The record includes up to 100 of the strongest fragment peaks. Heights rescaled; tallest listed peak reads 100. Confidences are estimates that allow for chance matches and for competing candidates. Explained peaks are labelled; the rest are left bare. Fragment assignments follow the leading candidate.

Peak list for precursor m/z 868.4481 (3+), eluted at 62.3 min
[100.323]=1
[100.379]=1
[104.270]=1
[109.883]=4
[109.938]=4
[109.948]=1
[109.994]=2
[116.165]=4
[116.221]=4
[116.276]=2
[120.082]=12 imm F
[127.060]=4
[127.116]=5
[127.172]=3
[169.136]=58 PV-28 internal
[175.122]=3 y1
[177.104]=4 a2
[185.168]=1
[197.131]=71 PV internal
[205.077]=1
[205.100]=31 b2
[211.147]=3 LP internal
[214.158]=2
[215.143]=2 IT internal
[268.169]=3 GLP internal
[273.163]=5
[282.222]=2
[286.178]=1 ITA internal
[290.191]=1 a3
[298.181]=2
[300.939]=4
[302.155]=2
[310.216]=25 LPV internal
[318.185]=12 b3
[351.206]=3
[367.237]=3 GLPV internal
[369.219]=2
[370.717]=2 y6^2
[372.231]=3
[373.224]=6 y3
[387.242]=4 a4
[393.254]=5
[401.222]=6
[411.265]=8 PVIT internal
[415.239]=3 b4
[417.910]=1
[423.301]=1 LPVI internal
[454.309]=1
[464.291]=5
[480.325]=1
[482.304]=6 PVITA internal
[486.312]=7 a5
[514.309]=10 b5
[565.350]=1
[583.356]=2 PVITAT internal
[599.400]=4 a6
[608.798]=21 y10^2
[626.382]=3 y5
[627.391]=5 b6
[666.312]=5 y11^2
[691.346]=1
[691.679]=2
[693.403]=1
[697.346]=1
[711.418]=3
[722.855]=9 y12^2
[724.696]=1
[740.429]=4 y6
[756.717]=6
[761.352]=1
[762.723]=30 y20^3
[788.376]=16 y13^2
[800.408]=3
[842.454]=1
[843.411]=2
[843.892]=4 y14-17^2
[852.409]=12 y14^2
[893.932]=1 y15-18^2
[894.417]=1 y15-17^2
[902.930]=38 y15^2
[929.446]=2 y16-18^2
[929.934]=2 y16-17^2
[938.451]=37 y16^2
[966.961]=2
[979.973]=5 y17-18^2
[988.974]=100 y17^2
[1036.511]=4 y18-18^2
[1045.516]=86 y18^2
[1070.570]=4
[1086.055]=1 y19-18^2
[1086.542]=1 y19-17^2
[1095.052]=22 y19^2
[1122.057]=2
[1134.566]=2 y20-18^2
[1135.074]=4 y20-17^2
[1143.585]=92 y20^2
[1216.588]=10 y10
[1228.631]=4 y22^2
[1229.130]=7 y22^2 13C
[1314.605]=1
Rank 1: FGLPVITATQMLDSMEENPRPTR (99%)
Monoisotopic mass: 2602.2883 Da; Cleavages seen: 17 of 22; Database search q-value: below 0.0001; Residues whose order the peaks leave open: S14-E17, P19-R20, P21-T22

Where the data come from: Conditions of this sample: material: bacterial cells; medium: meat simulation medium; time: exponential growth phase. Digestion: trypsin. Precursors were fragmented using HCD; instrument: Q Exactive HF-X.